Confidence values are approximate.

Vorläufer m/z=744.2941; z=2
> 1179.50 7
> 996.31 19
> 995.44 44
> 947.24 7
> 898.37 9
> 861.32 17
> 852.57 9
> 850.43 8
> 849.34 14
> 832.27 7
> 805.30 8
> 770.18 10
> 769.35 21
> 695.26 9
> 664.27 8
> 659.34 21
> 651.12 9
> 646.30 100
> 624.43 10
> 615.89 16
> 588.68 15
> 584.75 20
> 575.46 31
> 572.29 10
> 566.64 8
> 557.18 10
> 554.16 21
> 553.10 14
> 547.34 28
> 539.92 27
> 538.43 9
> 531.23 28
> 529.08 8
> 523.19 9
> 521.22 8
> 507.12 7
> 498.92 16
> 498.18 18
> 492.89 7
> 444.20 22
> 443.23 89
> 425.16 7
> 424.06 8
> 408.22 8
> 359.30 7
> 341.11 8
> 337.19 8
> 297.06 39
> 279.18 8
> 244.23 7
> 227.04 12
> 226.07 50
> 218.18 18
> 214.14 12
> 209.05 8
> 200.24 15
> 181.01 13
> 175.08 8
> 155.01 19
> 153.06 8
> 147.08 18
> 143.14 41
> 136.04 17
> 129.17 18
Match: AAAT[Phospho]PES[Phospho]QEPQAK (secure)
Mods: phosphorylation on T4 and phosphorylation on S7
Chemical formula: C55H92N16O28P2
Error: -0.4 ppm
Intensity explained: 41%
Bonds covered: 8 of 12
Organism: Mus musculus
Order taken from the database: E6-Q8, P10-Q11
What each peak is: 443.23 -> y4, 995.44 -> y9-H3PO4, 143.14 -> b2, 297.06 -> b4-H3PO4, 547.34 -> y9++, 444.20 -> y4 isotope, 769.35 -> y7-H3PO4, 147.08 -> y1, 218.18 -> y2, 129.17 -> y1-H2O, 498.92 -> y8++, 200.24 -> y2-H2O, 849.34 -> y7-H2O, 214.14 -> b3, 624.43 -> y11-H3PO4++, 572.29 -> y5, 898.37 -> y8-H3PO4, 695.26 -> prec-H3PO4++, 523.19 -> b6-H3PO4, 850.43 -> y7-H2O isotope, 664.27 -> y11-H2O++, 947.24 -> b9-H3PO4

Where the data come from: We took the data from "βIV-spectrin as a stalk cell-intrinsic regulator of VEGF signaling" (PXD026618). Sample source (organism): Mus musculus. Sample details: material: endothelial cells; extract: phosphopeptide enrichment, TiO2. MS/MS acquired on Orbitrap Fusion Lumos. Low-resolution MS/MS; allow 0.5 m/z on fragment masses.